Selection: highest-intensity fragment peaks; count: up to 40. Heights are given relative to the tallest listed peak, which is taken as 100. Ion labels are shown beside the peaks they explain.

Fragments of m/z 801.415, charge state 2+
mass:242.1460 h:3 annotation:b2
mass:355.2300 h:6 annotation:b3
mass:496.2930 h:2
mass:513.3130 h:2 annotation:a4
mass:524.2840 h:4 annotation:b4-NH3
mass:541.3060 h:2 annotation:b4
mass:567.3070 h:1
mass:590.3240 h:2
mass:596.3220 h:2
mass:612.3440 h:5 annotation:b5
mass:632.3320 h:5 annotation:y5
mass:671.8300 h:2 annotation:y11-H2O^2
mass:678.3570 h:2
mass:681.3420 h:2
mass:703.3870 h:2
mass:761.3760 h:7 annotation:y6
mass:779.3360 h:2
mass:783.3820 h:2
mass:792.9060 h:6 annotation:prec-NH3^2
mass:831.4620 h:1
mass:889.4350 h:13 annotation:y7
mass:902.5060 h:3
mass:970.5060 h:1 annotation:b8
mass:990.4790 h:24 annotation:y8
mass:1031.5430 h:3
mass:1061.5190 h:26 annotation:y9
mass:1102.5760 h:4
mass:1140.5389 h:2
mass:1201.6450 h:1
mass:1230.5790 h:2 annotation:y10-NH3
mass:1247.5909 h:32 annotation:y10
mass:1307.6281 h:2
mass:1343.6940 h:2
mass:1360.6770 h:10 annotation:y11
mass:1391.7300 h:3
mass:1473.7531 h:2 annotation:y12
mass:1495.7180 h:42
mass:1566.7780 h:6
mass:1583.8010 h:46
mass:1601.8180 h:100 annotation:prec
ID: QLLWATQESEQLR
Confidence: high
Runners-up: none found
Modified residues: none
Calculated monoisotopic mass: 1600.8209 Da
Matched intensity: 65%
Bonds covered: 8 of 12
From protein: C2H2-type domain-containing protein (PDIGIT_LOCUS1007, A0A9W4U3A0)
Taxon: Periconia digitata
Order not shown by the fragments: S9-R13

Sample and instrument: organism=Periconia digitata. Conditions of this sample: strain: Y3 (CNCM I-4278); material: mycelium. Digestion: trypsin. Recorded on timsTOF Pro.